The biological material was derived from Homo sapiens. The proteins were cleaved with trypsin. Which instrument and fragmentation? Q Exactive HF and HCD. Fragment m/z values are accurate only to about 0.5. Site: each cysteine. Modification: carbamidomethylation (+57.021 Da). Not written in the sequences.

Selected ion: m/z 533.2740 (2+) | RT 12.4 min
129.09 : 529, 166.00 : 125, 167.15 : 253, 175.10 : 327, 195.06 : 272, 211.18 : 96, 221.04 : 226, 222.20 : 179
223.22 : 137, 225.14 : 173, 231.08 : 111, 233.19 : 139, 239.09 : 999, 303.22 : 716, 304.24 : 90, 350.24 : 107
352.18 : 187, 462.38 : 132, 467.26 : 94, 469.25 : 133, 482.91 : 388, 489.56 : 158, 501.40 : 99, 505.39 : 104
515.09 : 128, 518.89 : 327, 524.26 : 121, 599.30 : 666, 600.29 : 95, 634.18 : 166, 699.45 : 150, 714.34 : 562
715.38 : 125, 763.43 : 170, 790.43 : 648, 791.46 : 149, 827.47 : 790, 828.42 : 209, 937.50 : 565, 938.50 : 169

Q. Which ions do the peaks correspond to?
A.
m/z 175.10: y1+ +R
m/z 462.38: y4+ +SLS
m/z 599.30: y5+ +H
m/z 714.34: y6+ +D
m/z 827.47: y7+ +I
m/z 482.91: y8++ +H
m/z 239.09: b2+ +TH
m/z 352.18: b3+ +I
m/z 467.26: b4+ +D
m/z 221.04: b2-H2O+
m/z 211.18: a2+
m/z 524.26: prec-H2O++
m/z 600.29: y5+ isotope
m/z 715.38: y6+ isotope
m/z 828.42: y7+ isotope

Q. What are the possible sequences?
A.
1. THIDHSLSR (99%)

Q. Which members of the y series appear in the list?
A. y1, y4, y5, y6, y7 and y8.

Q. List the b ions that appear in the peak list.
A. b2, b3 and b4.